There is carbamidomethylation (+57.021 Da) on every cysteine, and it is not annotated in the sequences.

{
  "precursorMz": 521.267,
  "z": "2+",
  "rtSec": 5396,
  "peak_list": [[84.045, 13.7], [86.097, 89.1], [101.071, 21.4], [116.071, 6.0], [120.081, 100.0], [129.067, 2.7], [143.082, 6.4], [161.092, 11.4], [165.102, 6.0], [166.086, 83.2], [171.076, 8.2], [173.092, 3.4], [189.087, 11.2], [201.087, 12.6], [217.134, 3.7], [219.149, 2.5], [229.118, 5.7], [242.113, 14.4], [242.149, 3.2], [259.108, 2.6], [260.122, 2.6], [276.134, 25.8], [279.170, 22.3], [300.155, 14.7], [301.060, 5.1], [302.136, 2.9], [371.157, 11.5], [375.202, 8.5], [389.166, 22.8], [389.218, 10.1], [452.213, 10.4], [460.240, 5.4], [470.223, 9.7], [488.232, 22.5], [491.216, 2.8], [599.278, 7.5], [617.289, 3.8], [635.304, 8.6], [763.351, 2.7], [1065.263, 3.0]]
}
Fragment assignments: 166.086 y1, 279.170 y2, 189.087 b2, 260.122 b3, 389.166 b4, 488.232 b5, 635.304 b6, 763.351 b7, 389.218 y3-18, 171.076 b2-18, 242.113 b3-18, 371.157 b4-18, 470.223 b5-18, 617.289 b6-18, 161.092 a2, 460.240 a5, 173.092 internal TA, 201.087 internal AE, 229.118 internal EV, 242.149 internal QL, 276.134 internal FQ, 300.155 internal AEV, 302.136 internal TAE, 375.202 internal VFQ, 84.045 imm E-18, 86.097 imm L/I, 101.071 imm Q, 120.081 imm F
Candidate sequences:
  STAEVFQLF (prob. 99%)
PTMs: none
Calculated monoisotopic mass: 1040.5179 Da
Share of listed intensity explained: 90%
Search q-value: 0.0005
Source protein: FAD dependent oxidoreductase domain-containing protein (SMACR_02862, A0A8S8ZS38)
Measured neutral mass: 1040.519 Da
Order not shown by the fragments: S1-T2

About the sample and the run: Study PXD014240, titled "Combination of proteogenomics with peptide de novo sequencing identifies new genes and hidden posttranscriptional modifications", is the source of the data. Organism of origin: Sordaria macrospora. Conditions of this sample: strain: R19027 (wild type); genotype: wild type; genome: PRJNA391581; material: mycelium; time: 7 days; medium: BMM liquid medium; method: trypsin digestion, pH 8. Digestion enzyme: trypsin.